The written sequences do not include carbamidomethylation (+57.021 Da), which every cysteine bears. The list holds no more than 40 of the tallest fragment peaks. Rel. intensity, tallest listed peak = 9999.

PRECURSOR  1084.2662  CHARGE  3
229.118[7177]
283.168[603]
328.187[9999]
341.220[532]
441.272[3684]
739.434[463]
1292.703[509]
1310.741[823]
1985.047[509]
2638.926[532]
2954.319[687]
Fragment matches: 229.12 (b2 +DI), 328.19 (b3 +V), 441.27 (b4 +L), 739.43 (b7 +LNA), 341.22 (int LLN)
Assignment: DIVLLNAAAGIVAFELSQDATQVQRPILER (confidence 60%); or none of these (confidence 40%)

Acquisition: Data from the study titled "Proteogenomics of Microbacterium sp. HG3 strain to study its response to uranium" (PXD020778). The sample derives from Microbacterium sp. Sample details: strain: HG3. Proteolysis: trypsin. Tandem mass spectra were obtained on Q Exactive HF.